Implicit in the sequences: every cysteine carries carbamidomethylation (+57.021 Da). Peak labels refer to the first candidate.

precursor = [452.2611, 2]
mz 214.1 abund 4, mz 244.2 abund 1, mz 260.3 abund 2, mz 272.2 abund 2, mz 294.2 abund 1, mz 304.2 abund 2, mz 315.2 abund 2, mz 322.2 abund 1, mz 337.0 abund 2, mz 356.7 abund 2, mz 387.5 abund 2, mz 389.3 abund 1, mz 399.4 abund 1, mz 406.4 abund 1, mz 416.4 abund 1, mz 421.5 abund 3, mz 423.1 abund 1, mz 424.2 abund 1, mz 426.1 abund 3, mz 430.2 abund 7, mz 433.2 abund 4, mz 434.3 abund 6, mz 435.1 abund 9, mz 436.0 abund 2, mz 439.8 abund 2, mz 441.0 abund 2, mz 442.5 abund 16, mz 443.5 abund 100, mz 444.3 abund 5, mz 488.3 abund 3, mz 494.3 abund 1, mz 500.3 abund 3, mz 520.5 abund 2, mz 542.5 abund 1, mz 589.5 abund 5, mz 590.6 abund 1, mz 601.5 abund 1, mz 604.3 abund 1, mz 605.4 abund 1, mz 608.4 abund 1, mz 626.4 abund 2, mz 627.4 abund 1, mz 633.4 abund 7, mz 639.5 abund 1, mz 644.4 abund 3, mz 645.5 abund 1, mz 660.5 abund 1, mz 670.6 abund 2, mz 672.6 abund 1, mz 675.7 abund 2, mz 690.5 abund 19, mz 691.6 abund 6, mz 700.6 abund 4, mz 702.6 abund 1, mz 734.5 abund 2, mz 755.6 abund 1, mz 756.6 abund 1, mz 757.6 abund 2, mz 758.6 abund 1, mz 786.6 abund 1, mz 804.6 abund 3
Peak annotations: 443.5: precursor-H2O^2+; 690.5: y6; 691.6: y6 M+1; 589.5: y5; 214.1: b2; 804.6: y7; 644.4: b6; 315.2: b3; 590.6: y5 M+1; 645.5: b6 M+1
Proposed sequence: VNTTVEIK
Estimated confidence: firm
Molecular formula: C39H70N10O14
Calculated monoisotopic mass: 902.5073 Da
Error: +0.4 ppm
Cleavages seen: 4 of 7
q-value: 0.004
Protein match: Transcription elongation factor GreA (greA, Q6MTU9)
Position in protein: 136-143

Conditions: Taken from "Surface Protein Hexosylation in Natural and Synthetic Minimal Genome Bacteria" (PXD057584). The study's record names Mycoplasmoides genitalium G37 and Mycoplasma mycoides subsp. capri str. GM12. Experimental condition: strain: JCVI-Syn3A; material: membrane-enriched cell fraction; genotype: synthetic minimal genome; medium: SP4 medium with 3 mg/mL maltose; time: stationary phase; extract: trypsin/Lys-C digest, C18 cleanup. Protein cleavage by trypsin. The mass spectrometer was LTQ Orbitrap Velos Pro. Expect fragment mass errors of up to 0.5 m/z.